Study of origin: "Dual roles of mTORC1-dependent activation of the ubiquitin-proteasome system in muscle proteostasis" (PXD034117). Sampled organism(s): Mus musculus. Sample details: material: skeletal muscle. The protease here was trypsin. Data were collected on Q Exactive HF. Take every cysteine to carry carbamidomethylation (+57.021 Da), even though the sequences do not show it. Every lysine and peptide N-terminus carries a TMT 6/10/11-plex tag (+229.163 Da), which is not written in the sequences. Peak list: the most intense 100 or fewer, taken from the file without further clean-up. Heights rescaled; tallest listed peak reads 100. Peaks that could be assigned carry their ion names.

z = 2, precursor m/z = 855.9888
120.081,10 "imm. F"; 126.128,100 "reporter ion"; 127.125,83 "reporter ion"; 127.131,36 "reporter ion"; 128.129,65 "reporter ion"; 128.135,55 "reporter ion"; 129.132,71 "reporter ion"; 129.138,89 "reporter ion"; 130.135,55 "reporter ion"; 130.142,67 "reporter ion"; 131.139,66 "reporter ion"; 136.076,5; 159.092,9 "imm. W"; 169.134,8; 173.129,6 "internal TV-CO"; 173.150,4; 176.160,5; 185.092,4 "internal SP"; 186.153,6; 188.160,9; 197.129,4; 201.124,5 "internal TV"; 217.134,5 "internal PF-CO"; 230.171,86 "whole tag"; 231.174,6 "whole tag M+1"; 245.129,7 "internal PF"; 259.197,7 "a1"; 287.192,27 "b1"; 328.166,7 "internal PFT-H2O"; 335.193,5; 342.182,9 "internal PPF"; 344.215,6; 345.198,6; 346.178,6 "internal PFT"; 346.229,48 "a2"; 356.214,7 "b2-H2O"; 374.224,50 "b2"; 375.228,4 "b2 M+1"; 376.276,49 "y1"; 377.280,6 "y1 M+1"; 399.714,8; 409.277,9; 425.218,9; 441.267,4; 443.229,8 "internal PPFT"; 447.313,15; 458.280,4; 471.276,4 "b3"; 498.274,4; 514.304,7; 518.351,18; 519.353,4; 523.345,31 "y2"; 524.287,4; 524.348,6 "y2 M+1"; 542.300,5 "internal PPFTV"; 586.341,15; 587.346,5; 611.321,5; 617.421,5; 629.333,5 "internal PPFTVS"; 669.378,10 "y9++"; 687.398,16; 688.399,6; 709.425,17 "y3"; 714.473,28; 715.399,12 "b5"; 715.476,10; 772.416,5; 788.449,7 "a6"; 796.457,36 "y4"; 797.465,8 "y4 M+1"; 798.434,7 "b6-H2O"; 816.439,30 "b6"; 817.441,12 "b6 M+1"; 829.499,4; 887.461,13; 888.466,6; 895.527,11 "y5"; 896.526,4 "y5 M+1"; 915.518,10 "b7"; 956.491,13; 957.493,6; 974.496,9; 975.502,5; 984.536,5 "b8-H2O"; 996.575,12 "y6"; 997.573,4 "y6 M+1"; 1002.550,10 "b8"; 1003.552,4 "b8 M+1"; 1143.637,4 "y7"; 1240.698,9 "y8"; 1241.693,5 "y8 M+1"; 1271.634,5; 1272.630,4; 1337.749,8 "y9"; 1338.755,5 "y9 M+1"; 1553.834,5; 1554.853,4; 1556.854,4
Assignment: GSPPFTVSWFK
Estimated confidence: very high
Runners-up: -
Calculated mass: 1709.9547 Da; Error: +4.9 ppm; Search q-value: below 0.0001; Precursor neutral mass: 1709.963 Da